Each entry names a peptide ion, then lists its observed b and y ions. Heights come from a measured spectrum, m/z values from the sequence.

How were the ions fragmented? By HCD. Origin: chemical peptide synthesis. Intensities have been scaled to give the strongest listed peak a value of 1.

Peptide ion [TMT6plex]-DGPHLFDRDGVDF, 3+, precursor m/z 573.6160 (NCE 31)
• moz = 166.086 abundance = 0.200 id = y1
• moz = 281.113 abundance = 0.150 id = y2
• moz = 318.669 abundance = 1.000 id = b4++
• moz = 345.197 abundance = 0.160 id = b1
• moz = 375.211 abundance = 0.200 id = b5++
• moz = 402.219 abundance = 0.230 id = b2
• moz = 499.271 abundance = 0.230 id = b3
• moz = 506.258 abundance = 0.060 id = b7++
• moz = 584.309 abundance = 0.030 id = b8++
• moz = 610.788 abundance = 0.030 id = y10++
• moz = 636.330 abundance = 0.220 id = b4
• moz = 641.823 abundance = 0.050 id = b9++
• moz = 670.333 abundance = 0.120 id = b10++
• moz = 687.826 abundance = 0.030 id = y12++
• moz = 708.331 abundance = 0.040 id = y6
• moz = 719.867 abundance = 0.190 id = b11++
• moz = 777.381 abundance = 0.350 id = b12++
• moz = 823.358 abundance = 0.150 id = y7
• moz = 970.427 abundance = 0.400 id = y8
• moz = 1083.510 abundance = 0.200 id = y9

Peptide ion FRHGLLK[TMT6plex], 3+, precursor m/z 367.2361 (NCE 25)
• moz = 221.121 abundance = 0.140 id = b3++
• moz = 245.184 abundance = 0.070 id = y2++
• moz = 249.632 abundance = 0.260 id = b4++
• moz = 304.177 abundance = 0.060 id = b2
• moz = 306.174 abundance = 0.250 id = b5++
• moz = 362.716 abundance = 0.090 id = b6++
• moz = 376.276 abundance = 1.000 id = y1
• moz = 398.766 abundance = 0.040 id = y5++
• moz = 441.236 abundance = 0.060 id = b3
• moz = 476.816 abundance = 0.050 id = y6++
• moz = 489.360 abundance = 0.860 id = y2
• moz = 498.257 abundance = 0.470 id = b4
• moz = 602.444 abundance = 0.050 id = y3
• moz = 611.341 abundance = 0.390 id = b5
• moz = 659.465 abundance = 0.040 id = y4

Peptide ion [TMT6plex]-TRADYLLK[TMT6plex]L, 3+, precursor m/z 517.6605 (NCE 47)
• moz = 132.102 abundance = 0.030 id = y1
• moz = 244.163 abundance = 0.160 id = b2++
• moz = 279.682 abundance = 0.040 id = b3++
• moz = 331.218 abundance = 0.050 id = b1
• moz = 337.195 abundance = 1.000 id = b4++
• moz = 418.727 abundance = 0.130 id = b5++
• moz = 475.269 abundance = 0.080 id = b6++
• moz = 487.319 abundance = 0.030 id = b2
• moz = 489.360 abundance = 0.360 id = y2
• moz = 531.811 abundance = 0.030 id = b7++
• moz = 558.356 abundance = 0.030 id = b3
• moz = 602.444 abundance = 0.190 id = y3
• moz = 673.383 abundance = 0.200 id = b4
• moz = 715.528 abundance = 0.050 id = y4
• moz = 836.446 abundance = 0.080 id = b5
• moz = 878.591 abundance = 0.030 id = y5
• moz = 949.530 abundance = 0.070 id = b6
• moz = 1062.615 abundance = 0.030 id = b7

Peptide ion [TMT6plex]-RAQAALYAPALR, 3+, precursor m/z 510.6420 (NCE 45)
• moz = 175.119 abundance = 1.000 id = y1
• moz = 193.639 abundance = 0.150 id = b1++
• moz = 228.650 abundance = 0.140 id = y4++
• moz = 229.158 abundance = 0.060 id = b2++
• moz = 264.169 abundance = 0.010 id = y5++
• moz = 288.203 abundance = 0.090 id = y2
• moz = 293.187 abundance = 0.220 id = b3++
• moz = 328.706 abundance = 0.230 id = b4++
• moz = 359.240 abundance = 0.180 id = y3
• moz = 364.224 abundance = 0.510 id = b5++
• moz = 386.271 abundance = 0.080 id = b1
• moz = 420.766 abundance = 0.540 id = b6++
• moz = 456.293 abundance = 0.630 id = y4
• moz = 457.308 abundance = 0.320 id = b2
• moz = 502.298 abundance = 0.460 id = b7++
• moz = 527.330 abundance = 0.360 id = y5
• moz = 537.817 abundance = 0.220 id = b8++
• moz = 585.367 abundance = 0.110 id = b3
• moz = 656.404 abundance = 0.180 id = b4
• moz = 690.393 abundance = 0.370 id = y6
• moz = 727.441 abundance = 0.370 id = b5
• moz = 803.477 abundance = 0.130 id = y7
• moz = 840.525 abundance = 0.290 id = b6
• moz = 874.515 abundance = 0.070 id = y8
• moz = 945.552 abundance = 0.050 id = y9
• moz = 1003.589 abundance = 0.090 id = b7
• moz = 1073.610 abundance = 0.030 id = y10
• moz = 1074.626 abundance = 0.080 id = b8
• moz = 1144.647 abundance = 0.040 id = y11
• moz = 1171.678 abundance = 0.010 id = b9

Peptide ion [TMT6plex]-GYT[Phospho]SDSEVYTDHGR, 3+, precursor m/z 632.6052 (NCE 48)
• moz = 175.119 abundance = 0.510 id = y1
• moz = 185.103 abundance = 0.040 id = y3++
• moz = 232.140 abundance = 0.200 id = y2
• moz = 242.617 abundance = 0.020 id = y4++
• moz = 287.192 abundance = 0.300 id = b1
• moz = 293.141 abundance = 0.030 id = y5++
• moz = 369.199 abundance = 1.000 id = y3
• moz = 450.255 abundance = 0.280 id = b2
• moz = 484.226 abundance = 0.100 id = y4
• moz = 585.274 abundance = 0.150 id = y5
• moz = 748.337 abundance = 0.150 id = y6
• moz = 833.328 abundance = 0.020 id = b5
• moz = 847.406 abundance = 0.050 id = y7

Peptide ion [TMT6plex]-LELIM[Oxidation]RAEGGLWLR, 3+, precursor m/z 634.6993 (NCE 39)
• moz = 175.119 abundance = 1.000 id = y1
• moz = 288.203 abundance = 0.083 id = y2
• moz = 343.254 abundance = 0.333 id = b1
• moz = 472.297 abundance = 0.333 id = b2
• moz = 529.299 abundance = 0.083 id = y9++
• moz = 585.381 abundance = 0.583 id = b3
• moz = 644.388 abundance = 0.083 id = y5
• moz = 698.465 abundance = 0.250 id = b4
• moz = 701.409 abundance = 0.500 id = y6
• moz = 714.908 abundance = 0.167 id = b11++
• moz = 715.900 abundance = 0.083 id = y12++
• moz = 830.452 abundance = 0.167 id = y7
• moz = 901.489 abundance = 0.250 id = y8

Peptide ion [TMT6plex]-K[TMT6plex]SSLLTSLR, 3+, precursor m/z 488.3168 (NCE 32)
• moz = 175.119 abundance = 1.000 id = y1
• moz = 288.203 abundance = 0.050 id = y2
• moz = 294.218 abundance = 0.240 id = b1++
• moz = 337.734 abundance = 0.130 id = b2++
• moz = 375.235 abundance = 0.050 id = y3
• moz = 381.250 abundance = 0.310 id = b3++
• moz = 437.792 abundance = 0.470 id = b4++
• moz = 476.283 abundance = 0.170 id = y4
• moz = 494.334 abundance = 0.510 id = b5++
• moz = 544.858 abundance = 0.590 id = b6++
• moz = 588.374 abundance = 0.950 id = b7++
• moz = 589.367 abundance = 0.230 id = y5
• moz = 644.916 abundance = 0.270 id = b8++
• moz = 702.451 abundance = 0.090 id = y6
• moz = 789.483 abundance = 0.070 id = y7
• moz = 874.576 abundance = 0.010 id = b4
• moz = 876.515 abundance = 0.130 id = y8
• moz = 987.660 abundance = 0.010 id = b5
• moz = 1175.740 abundance = 0.010 id = b7